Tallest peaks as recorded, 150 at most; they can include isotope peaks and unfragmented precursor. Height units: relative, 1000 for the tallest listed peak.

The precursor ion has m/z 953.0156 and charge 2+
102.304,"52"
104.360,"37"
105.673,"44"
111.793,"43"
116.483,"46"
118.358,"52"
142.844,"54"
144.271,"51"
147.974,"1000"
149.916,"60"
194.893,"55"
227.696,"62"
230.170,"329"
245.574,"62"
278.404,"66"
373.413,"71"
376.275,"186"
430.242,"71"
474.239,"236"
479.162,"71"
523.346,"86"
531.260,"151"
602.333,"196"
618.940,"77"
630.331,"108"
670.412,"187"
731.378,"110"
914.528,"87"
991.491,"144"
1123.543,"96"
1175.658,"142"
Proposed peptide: [+229.1629]-EDGVTPYMIFFK[+229.1629]
Confidence in the match: 99%
Formula: C85[13C]8H139N15[15N]2O23S | Monoisotopic mass: 1904.0160 Da | Intensity explained: 45% | Bond coverage: 8 of 11 | Protein match: Translationally-controlled tumor protein (TPT1, A0A8C0PBZ8) | Location: 153-164 | Organism: Canis lupus | Measured neutral mass: 1904.017 Da
Annotation: 230.170 cleaved tag, 376.275 y1, 474.239 b2, 523.346 y2, 531.260 b3, 602.333 a4, 630.331 b4, 670.412 y3, 731.378 b5, 914.528 y5, 991.491 b7

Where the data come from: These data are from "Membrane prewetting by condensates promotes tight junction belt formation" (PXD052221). The material is from Canis lupus familiaris. The digestion used trypsin. The mass spectrometer used for acquisition was Orbitrap Fusion Lumos.